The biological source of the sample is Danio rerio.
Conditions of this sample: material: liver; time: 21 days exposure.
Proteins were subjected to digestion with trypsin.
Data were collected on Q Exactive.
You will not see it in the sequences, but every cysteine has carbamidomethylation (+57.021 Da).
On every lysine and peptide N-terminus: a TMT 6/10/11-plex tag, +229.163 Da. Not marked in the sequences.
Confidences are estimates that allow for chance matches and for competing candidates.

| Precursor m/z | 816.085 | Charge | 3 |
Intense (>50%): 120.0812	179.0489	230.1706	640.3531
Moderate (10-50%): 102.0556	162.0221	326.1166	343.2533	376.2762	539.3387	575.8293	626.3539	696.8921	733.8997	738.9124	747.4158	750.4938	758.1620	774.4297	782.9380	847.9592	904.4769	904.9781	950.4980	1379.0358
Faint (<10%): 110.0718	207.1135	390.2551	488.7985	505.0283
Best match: YKPESSEITAENIISFC
How sure: 0.99
Modified residues: only the fixed ones
Chemical formula: C103[13C]8H174N22[15N]2O35S
Theoretical neutral mass: 2445.2503 Da
Backbone bonds with an ion: 10 of 16
Observed mass: 2445.233 Da
Fragment annotation:
102.0556  imm E
120.0812  imm F
179.0489  y1
230.1706  tag ion
326.1166  y2
488.7985  b4^2+
575.8293  b6^2+
640.3531  b7^2+
696.8921  b8^2+
738.9124  b9-NH3^2+
747.4158  b9^2+
750.4938  b2
774.4297  b10-NH3^2+
782.9380  b10^2+
904.4769  b12^2+